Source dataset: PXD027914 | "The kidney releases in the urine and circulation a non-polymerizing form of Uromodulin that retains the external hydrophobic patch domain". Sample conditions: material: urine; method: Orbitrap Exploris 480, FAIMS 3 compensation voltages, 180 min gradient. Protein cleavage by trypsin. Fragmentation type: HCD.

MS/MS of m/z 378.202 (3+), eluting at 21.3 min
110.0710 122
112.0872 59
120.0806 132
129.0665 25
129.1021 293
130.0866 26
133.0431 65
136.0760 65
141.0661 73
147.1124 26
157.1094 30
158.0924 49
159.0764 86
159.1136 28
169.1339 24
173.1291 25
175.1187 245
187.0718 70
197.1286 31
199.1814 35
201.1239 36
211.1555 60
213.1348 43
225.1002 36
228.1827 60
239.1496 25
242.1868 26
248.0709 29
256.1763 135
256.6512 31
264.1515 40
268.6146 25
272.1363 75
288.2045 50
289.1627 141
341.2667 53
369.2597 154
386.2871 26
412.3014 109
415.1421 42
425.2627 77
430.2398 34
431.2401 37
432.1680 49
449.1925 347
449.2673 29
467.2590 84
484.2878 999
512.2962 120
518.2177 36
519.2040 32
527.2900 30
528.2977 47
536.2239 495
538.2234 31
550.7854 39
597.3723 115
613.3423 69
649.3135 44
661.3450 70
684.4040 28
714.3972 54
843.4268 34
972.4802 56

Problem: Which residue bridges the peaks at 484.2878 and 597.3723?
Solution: Here the gap is 113.0845, a match for leucine or isoleucine (L/I) with its residue mass of 113.0841.

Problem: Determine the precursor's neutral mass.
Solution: Taking the proton mass 1.00728 off the m/z and then multiplying by 3 gives 1131.584 Da.

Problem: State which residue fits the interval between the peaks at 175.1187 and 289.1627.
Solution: They sit 114.0440 apart, and that matches asparagine (N) (residue mass 114.0429).

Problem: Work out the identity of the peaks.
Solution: y1 +R = 175.1187; y2 +N = 289.1627; y3 +C[+57.0215] = 449.1925; y3^2 = 225.1002; y4 +S = 536.2239; y4^2 = 268.6146; y5 +L = 649.3135; b2 +RV = 256.1763; b3 +L = 369.2597; b4 +D = 484.2878; b5 +L = 597.3723; b6 +S = 684.4040; y1-H2O = 157.1094; y1-NH3 = 158.0924; y2-NH3 = 272.1363; y3-NH3 = 432.1680; y4-H2O = 518.2177; b2-NH3 = 239.1496; b2-NH3^2 = 120.0806; b4-NH3 = 467.2590; a2 = 228.1827; a3 = 341.2667; internal LS-CO = 173.1291; internal LS = 201.1239; internal SC[+57.0215] = 248.0709; immonium R-NH3 = 112.0872; immonium C(cam) = 133.0431

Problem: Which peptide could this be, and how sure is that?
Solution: RVLDLSC[+57.0215]NR
Probability: 99%
Next best: none found